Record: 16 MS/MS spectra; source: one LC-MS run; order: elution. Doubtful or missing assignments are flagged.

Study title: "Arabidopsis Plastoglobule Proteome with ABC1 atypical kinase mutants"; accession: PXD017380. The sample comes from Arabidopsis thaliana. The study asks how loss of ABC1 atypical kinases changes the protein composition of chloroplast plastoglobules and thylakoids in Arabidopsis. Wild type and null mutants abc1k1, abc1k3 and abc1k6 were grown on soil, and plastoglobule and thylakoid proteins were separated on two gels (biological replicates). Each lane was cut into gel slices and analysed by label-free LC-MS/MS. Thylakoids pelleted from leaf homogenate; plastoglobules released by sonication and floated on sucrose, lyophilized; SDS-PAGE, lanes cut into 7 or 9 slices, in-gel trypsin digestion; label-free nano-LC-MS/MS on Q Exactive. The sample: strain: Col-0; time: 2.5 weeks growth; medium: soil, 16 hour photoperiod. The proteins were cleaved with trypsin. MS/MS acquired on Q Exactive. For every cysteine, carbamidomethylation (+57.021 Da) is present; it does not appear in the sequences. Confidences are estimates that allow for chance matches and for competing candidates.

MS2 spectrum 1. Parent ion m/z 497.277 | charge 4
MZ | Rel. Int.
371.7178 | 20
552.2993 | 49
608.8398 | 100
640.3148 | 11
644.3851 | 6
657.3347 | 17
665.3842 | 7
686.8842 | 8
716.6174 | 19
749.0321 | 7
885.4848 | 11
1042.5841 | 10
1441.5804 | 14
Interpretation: KKDGNNILLFRPEENAK
Est. probability: 0.60
Close rivals: none in contention
Fragment annotation: 552.2993: y9^2+, 608.8398: y10^2+, 640.3148: b6-NH3, 657.3347: b6, 665.3842: y11^2+

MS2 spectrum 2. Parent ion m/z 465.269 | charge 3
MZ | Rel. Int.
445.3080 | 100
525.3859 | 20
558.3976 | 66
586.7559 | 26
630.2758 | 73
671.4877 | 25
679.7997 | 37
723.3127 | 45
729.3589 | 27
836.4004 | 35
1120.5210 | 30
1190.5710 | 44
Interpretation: GM(ox)FNKELIGKLK
Est. probability: 0.90
Close rivals: none in contention
PTMs: oxidation on M2
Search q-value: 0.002
Fragment annotation: 445.3080: y4, 558.3976: y5, 671.4877: y6, 723.3127: b6, 836.4004: b7

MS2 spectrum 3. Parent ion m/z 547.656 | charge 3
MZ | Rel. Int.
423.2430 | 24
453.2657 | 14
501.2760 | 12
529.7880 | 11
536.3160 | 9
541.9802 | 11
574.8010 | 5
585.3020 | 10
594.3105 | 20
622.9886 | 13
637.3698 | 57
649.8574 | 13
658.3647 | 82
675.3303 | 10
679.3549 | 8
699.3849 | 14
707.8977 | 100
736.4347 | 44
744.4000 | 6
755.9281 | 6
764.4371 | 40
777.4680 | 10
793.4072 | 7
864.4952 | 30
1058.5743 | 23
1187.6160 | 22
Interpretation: ILVKEGHQVTLFTR
Est. probability: 0.99
Close rivals: none in contention
PTMs: none
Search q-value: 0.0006
Fragment annotation: 423.2430: y3, 453.2657: b8^2+, 501.2760: y8^2+, 529.7880: y9^2+, 536.3160: y4, 541.9802: p-NH3^3+, 585.3020: y10-H2O^2+, 594.3105: y10^2+, 637.3698: y5, 649.8574: y11-NH3^2+, 658.3647: y11^2+, 699.3849: y12-NH3^2+, 707.8977: y12^2+, 736.4347: y6, 755.9281: y13-NH3^2+, 764.4371: y13^2+, 777.4680: b7, 864.4952: y7, 1058.5743: y9, 1187.6160: y10

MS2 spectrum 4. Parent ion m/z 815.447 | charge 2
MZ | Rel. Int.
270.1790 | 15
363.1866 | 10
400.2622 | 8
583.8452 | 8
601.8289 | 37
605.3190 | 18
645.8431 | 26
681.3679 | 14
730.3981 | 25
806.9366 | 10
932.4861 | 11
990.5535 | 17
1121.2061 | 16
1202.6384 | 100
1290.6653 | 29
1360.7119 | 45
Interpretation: GLVASPDGTKVLETSR
Est. probability: 0.90
Close rivals: none in contention
PTMs: none
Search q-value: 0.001
Fragment annotation: 270.1790: b3, 601.8289: y11^2+, 605.3190: y5, 730.3981: y14^2+, 806.9366: p-NH3^2+, 990.5535: y9, 1202.6384: y11, 1360.7119: y13

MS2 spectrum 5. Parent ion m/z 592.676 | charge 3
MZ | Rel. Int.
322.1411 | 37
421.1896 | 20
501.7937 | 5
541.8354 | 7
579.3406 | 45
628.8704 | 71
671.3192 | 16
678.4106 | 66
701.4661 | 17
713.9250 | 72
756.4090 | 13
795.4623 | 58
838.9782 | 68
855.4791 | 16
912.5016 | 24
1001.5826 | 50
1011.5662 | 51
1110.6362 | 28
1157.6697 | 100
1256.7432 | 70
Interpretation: VSYAVVGVYHKDLVVK
Est. probability: 0.99
Close rivals: none in contention
PTMs: none
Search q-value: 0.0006
Fragment annotation: 322.1411: internal SYA, 579.3406: y10^2+, 628.8704: y11^2+, 678.4106: y12^2+, 701.4661: y6, 713.9250: y13^2+, 795.4623: y14^2+, 838.9782: y15^2+, 1001.5826: y8, 1157.6697: y10, 1256.7432: y11

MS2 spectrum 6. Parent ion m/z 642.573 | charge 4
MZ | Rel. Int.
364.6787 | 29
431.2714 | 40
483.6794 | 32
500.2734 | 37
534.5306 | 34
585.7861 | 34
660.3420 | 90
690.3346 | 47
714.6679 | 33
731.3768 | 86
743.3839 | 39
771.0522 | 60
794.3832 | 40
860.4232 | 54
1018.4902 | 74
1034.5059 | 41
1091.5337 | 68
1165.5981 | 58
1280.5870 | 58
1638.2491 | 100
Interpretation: GTVEITIEKADGSTFSAEAGGDQRK
Est. probability: 0.90
Close rivals: none in contention
PTMs: none
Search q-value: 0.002
Fragment annotation: 431.2714: y3, 500.2734: b5, 660.3420: y6, 731.3768: y7, 860.4232: y8, 1018.4902: y10, 1034.5059: y20^2+

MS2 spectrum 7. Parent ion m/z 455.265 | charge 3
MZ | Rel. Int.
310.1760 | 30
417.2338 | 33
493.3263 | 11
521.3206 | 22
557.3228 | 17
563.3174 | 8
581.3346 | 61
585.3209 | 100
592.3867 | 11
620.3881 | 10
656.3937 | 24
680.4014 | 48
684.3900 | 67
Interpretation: M(ox)RLPAVVGTLYK
Est. probability: 0.90
Close rivals: none in contention
PTMs: oxidation on M1
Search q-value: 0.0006
Fragment annotation: 310.1760: y2, 417.2338: b3, 521.3206: b5-CH4SO, 557.3228: a5, 563.3174: y5-H2O, 581.3346: y5, 585.3209: b5, 620.3881: b6-CH4SO, 656.3937: a6, 680.4014: y6, 684.3900: b6

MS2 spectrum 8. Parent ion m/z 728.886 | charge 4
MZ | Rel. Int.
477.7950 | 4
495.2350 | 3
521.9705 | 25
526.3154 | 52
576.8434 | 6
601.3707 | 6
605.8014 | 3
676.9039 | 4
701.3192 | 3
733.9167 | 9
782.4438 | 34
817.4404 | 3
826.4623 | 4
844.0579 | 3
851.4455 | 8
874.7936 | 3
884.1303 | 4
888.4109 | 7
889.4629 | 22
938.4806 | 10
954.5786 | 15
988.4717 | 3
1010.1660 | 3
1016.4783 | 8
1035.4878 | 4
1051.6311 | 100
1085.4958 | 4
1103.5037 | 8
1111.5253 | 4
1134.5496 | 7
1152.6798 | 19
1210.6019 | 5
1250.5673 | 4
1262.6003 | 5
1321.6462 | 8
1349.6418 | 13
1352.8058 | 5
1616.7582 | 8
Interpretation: VFDTTLRDGEQSPGGSLTPPQKLEIAR
Est. probability: 0.90
Close rivals: none in contention
PTMs: none
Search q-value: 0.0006
Fragment annotation: 477.7950: y8^2+, 521.9705: y15^3+, 526.3154: y9^2+, 576.8434: y10^2+, 601.3707: y5, 676.9039: y12^2+, 733.9167: y14^2+, 782.4438: y15^2+, 817.4404: y23^3+, 889.4629: y25^3+, 938.4806: y26^3+, 954.5786: y8, 988.4717: b9-NH3, 1051.6311: y9, 1134.5496: b10, 1152.6798: y10, 1262.6003: b11, 1321.6462: a12, 1349.6418: b12, 1352.8058: y12

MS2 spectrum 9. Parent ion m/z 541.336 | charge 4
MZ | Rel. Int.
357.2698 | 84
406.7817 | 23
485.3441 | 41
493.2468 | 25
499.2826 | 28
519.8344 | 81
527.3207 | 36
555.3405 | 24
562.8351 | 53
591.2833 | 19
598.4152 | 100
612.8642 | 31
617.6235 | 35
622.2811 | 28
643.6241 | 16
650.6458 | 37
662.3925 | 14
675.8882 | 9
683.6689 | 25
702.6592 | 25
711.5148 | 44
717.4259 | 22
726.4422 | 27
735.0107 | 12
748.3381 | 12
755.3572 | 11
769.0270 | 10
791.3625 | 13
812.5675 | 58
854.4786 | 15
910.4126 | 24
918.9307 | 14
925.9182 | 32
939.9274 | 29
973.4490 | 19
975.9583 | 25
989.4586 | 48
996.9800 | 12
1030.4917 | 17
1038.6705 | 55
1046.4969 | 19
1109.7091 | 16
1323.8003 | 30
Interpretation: AKDLAVLKVDAPETLLKPIK
Est. probability: 0.90
Close rivals: none in contention
PTMs: none
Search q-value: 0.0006
Fragment annotation: 406.7817: y7^2+, 485.3441: y4, 499.2826: b5, 519.8344: y9^2+, 527.3207: b10^2+, 555.3405: y10^2+, 562.8351: b11^2+, 612.8642: y11^2+, 662.3925: y12^2+, 675.8882: b13^2+, 711.5148: y6, 717.4259: y13-H2O^2+, 726.4422: y13^2+, 812.5675: y7, 1038.6705: y9, 1109.7091: y10, 1323.8003: y12

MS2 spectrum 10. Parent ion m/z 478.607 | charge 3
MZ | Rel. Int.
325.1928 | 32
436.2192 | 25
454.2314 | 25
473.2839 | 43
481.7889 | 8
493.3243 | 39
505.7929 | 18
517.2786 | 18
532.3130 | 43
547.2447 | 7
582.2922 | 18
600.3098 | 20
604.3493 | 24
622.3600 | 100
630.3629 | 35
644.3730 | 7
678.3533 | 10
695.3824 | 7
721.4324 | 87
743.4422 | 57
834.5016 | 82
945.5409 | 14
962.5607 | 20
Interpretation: EQLTQLVEFAKK
Est. probability: 0.90
Close rivals: none in contention
PTMs: none
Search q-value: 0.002
Fragment annotation: 454.2314: b4-H2O, 481.7889: y8^2+, 532.3130: y9^2+, 582.2922: b5-H2O, 600.3098: b5, 604.3493: y5-H2O, 622.3600: y5, 644.3730: y11-NH3^2+, 695.3824: b6-H2O, 721.4324: y6, 834.5016: y7, 945.5409: y8-NH3, 962.5607: y8

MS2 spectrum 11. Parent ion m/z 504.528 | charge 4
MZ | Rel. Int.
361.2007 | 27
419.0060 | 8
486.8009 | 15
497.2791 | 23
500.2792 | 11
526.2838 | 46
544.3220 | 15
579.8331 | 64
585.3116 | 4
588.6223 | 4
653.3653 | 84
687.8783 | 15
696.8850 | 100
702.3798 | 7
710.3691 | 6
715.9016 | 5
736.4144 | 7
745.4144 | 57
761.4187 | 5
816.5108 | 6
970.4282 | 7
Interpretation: HLQFPSFADRLETAVKR
Est. probability: 0.90
Close rivals: none in contention
PTMs: none
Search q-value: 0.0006
Fragment annotation: 361.2007: b3-H2O, 486.8009: y8^2+, 497.2791: y13^3+, 500.2792: p-NH3^4+, 526.2838: b4, 544.3220: y9^2+, 579.8331: y10^2+, 653.3653: y11^2+, 687.8783: y12-H2O^2+, 696.8850: y12^2+, 710.3691: b6, 736.4144: y13-H2O^2+, 745.4144: y13^2+, 816.5108: y7

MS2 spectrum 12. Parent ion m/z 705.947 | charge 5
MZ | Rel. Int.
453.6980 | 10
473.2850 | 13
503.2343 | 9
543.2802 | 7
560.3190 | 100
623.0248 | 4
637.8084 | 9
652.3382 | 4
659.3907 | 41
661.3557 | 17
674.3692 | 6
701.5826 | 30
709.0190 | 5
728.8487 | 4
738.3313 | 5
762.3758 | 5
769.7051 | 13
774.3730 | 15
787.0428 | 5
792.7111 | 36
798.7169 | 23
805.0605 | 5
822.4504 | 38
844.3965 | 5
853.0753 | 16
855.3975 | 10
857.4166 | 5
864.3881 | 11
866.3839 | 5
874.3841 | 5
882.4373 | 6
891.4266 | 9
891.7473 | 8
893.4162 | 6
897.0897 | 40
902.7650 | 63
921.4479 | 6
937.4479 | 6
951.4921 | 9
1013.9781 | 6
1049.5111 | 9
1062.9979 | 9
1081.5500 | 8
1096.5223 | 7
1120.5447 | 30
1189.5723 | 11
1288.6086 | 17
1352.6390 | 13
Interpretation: GKGMVDSVFQAPM(ox)GTGTHHAVLSSYEYVSQGLR
Est. probability: 0.90
Close rivals: none in contention
PTMs: oxidation on M13
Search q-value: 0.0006
Fragment annotation: 473.2850: y4, 543.2802: y5-NH3, 560.3190: y5, 659.3907: y6, 774.3730: b8, 822.4504: y7, 921.4479: b9, 951.4921: y8, 1049.5111: b10, 1062.9979: b21^2+, 1081.5500: y20^2+, 1096.5223: y9-H2O, 1120.5447: b11, 1288.6086: y11, 1352.6390: b26^2+

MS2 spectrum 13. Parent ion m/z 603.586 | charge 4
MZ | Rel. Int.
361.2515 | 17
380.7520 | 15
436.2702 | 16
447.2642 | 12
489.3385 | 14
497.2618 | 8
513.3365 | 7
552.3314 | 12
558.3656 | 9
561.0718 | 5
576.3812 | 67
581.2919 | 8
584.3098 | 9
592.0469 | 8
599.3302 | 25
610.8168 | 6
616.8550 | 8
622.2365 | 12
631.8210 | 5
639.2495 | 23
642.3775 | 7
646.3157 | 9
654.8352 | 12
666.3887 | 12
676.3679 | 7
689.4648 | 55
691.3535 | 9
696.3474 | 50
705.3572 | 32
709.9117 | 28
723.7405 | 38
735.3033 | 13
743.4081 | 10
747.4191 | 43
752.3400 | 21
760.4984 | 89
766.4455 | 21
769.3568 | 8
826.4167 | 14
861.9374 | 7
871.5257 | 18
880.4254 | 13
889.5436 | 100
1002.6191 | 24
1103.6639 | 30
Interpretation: GNAGSHDLKLSVETLEALSKLTK
Est. probability: 0.99
Close rivals: none in contention
PTMs: none
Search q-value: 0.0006
Fragment annotation: 361.2515: y3, 380.7520: y7^2+, 436.2702: y8-H2O^2+, 489.3385: y4, 497.2618: b10^2+, 552.3314: y10^2+, 558.3656: y5-H2O, 576.3812: y5, 599.3302: p-NH3^4+, 616.8550: y11^2+, 639.2495: b7, 646.3157: b13-NH3^2+, 654.8352: b13^2+, 666.3887: y12^2+, 689.4648: y6, 696.3474: b14-H2O^2+, 705.3572: b14^2+, 709.9117: y13^2+, 723.7405: y20^3+, 735.3033: b8-NH3, 747.4191: y21^3+, 752.3400: b8, 760.4984: y7, 766.4455: y14^2+, 826.4167: b16^2+, 861.9374: b17^2+, 871.5257: y8-H2O, 880.4254: b9, 889.5436: y8, 1002.6191: y9, 1103.6639: y10

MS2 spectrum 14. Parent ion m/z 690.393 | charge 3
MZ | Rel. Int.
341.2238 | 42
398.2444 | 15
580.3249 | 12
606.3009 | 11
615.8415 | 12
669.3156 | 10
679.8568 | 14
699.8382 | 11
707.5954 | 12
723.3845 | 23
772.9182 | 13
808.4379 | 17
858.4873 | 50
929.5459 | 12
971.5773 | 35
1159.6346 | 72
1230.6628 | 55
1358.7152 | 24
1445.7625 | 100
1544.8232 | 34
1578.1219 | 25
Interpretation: LINIAVSGAAGMISNHLLFK
Est. probability: 0.90
Close rivals: none in contention
PTMs: none
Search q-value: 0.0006
Fragment annotation: 341.2238: b3, 398.2444: internal NIAV, 580.3249: y10^2+, 615.8415: y11^2+, 679.8568: y13^2+, 723.3845: y14^2+, 772.9182: y15^2+, 808.4379: y16^2+, 858.4873: y7, 971.5773: y8, 1159.6346: y10, 1230.6628: y11, 1358.7152: y13, 1445.7625: y14, 1544.8232: y15

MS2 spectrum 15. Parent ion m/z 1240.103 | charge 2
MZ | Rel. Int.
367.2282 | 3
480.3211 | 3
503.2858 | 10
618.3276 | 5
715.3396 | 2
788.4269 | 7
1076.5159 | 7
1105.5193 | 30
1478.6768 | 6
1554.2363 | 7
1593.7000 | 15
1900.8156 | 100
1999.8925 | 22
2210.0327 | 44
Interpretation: GLVPLVGSYDESWCQGLDGLASR
Est. probability: 0.90
Close rivals: none in contention
PTMs: only the fixed ones
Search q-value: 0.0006
Fragment annotation: 367.2282: b4, 480.3211: b5, 618.3276: y6, 788.4269: y8, 1076.5159: y10, 1105.5193: y20^2+, 1478.6768: y13, 1593.7000: y14, 1900.8156: y17, 1999.8925: y18, 2210.0327: y20

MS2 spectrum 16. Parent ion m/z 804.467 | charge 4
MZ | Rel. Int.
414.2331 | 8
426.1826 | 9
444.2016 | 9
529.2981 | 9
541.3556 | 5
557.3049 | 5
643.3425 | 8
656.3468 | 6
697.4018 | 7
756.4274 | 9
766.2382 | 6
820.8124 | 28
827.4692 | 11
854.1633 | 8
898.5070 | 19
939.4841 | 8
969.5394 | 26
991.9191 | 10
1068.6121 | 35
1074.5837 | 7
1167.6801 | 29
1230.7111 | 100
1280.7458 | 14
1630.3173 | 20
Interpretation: LESNIVVPEIKEDQVLIKVVAAALNPVDAK
Est. probability: 0.90
Close rivals: none in contention
PTMs: none
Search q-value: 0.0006
Fragment annotation: 414.2331: y8^2+, 444.2016: b4, 529.2981: y5, 643.3425: y6, 756.4274: y7, 820.8124: y23^3+, 827.4692: y8, 898.5070: y9, 969.5394: y10, 1068.6121: y11, 1167.6801: y12, 1230.7111: y23^2+